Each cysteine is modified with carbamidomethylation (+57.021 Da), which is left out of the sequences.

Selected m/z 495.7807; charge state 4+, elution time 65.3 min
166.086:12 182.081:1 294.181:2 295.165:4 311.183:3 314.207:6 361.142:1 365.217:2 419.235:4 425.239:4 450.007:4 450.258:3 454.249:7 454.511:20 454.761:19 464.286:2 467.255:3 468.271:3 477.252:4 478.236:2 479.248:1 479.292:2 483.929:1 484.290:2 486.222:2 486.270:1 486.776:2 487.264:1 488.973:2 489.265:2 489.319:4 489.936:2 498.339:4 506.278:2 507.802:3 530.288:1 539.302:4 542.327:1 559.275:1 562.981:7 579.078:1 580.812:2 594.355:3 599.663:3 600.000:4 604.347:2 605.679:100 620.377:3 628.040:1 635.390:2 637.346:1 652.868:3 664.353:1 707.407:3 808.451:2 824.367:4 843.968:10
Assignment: HRLQGAVPAETISGVVAKF
Probability correct: 0.90
Modifications: none
Elemental formula: C89H146N26O25
Monoisotopic mass: 1979.0952 Da
Precursor error: -0.8 ppm
Explained intensity: 55%
Bonds covered: 8 of 18
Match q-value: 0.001
Source protein: TOG domain-containing protein (CHLRE_14g633750v5, A0A2K3CZ10)
Residues: 1093-1111
Organism: Chlamydomonas reinhardtii
Order taken from the database: H1-E10, G14-V15
Annotation:
166.086 y1
294.181 y2
365.217 y3
425.239 b12 3+
454.249 b13 3+
464.286 y4
506.278 b15 3+
530.288 b10 2+
539.302 b16 3+
562.981 b17 3+
580.812 b11 2+
605.679 b18 3+
620.377 y6
707.407 y7
808.451 b16 2+
843.968 b17 2+

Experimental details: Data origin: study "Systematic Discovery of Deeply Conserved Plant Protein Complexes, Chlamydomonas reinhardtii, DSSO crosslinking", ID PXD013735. Sample organism: Chlamydomonas reinhardtii. The sample: run type: fraction series; strain: UTEX 90; material: whole-cell native extract; treatment: DSSO crosslinking (0.5 mM, 1 hour); extract: size exclusion chromatography fraction of native extract; fraction: SEC fraction 16. Proteins were digested with chymotrypsin. The peptide ions were fragmented by CID; the mass spectrometer was Orbitrap Fusion Lumos.